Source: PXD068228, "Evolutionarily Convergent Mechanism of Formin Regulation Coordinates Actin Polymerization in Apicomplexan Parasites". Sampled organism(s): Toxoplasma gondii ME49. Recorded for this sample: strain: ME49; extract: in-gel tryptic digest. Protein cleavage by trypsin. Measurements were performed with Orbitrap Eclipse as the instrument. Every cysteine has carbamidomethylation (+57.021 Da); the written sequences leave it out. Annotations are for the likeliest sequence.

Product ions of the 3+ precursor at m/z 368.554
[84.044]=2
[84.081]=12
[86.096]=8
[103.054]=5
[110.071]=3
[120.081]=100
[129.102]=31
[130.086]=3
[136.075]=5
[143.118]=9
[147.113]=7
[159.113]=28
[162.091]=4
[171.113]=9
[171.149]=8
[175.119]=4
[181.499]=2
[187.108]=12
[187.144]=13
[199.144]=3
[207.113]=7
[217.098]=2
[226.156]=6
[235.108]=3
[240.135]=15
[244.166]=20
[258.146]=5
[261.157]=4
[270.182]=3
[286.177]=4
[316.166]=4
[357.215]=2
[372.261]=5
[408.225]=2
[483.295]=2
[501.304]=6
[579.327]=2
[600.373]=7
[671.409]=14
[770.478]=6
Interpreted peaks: 84.044 [Imm-E-H2O], 84.081 [Imm-K-NH3], 120.081 [Imm-F], 129.102 [y1-H2O+], 130.086 [y1-NH3+], 143.118 [internal-VA-CO], 147.113 [y1+], 159.113 [internal-SV-CO], 171.113 [internal-VA], 171.149 [internal-VV-CO], 187.108 [internal-SV], 199.144 [internal-VV], 207.113 [a2+], 217.098 [b2-H2O+], 226.156 [y2-H2O+], 235.108 [b2+], 240.135 [internal-EK-H2O], 244.166 [y2+], 258.146 [internal-EK], 270.182 [internal-VVA], 286.177 [internal-SVV], 316.166 [b3-H2O+], 357.215 [internal-VEK], 372.261 [y3+], 483.295 [y4-H2O+], 501.304 [y4+], 600.373 [y5+], 671.409 [y6+], 770.478 [y7+]
Match: FSVVAVEKPK, very high, 99%
Modified residues: none
Organism: Toxoplasma gondii
Measured neutral mass: 1102.640 Da
Residues whose order the peaks leave open: F1-S2